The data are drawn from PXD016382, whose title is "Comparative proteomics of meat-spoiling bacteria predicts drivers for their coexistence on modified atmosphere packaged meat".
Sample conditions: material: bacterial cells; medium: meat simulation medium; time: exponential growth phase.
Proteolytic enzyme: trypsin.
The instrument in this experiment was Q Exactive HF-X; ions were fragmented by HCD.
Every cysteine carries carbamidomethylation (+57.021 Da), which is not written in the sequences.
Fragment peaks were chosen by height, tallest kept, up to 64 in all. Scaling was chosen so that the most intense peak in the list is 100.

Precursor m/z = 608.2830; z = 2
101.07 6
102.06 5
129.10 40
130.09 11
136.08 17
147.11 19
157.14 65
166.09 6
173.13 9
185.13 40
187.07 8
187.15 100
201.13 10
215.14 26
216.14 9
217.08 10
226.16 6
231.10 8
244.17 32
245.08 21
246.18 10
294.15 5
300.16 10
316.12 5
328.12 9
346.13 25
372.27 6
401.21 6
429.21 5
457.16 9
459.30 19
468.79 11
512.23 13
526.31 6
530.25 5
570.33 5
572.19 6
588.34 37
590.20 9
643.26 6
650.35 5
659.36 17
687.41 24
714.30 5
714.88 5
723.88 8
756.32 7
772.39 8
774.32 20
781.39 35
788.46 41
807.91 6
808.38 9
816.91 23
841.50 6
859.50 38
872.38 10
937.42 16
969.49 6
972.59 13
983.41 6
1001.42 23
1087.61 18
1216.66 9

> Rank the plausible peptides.
TIEGTAMSMM[Oxidation]K
Confidence in the match: 90%
Other possibilities: TIEGTAMSM[Oxidation]MK (5%)
Positional isomers that this scan does not fully resolve.

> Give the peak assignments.
* 147.11 = y1
* 294.15 = y2
* 512.23 = y4
* 714.30 = y6
* 872.38 = y8
* 1001.42 = y9
* 215.14 = b2
* 401.21 = b4
* 129.10 = y1-H2O
* 130.09 = y1-NH3
* 808.38 = y8-CH4SO
* 937.42 = y9-CH4SO
* 983.41 = y9-H2O
* 187.15 = a2
* 300.16 = int(IEG)
* 102.06 = imm E

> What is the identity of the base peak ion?
Peak m/z 187.15 -> a2: the first 2 residues (TI), charge 1+, minus CO.

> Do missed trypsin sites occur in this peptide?
The peptide contains none.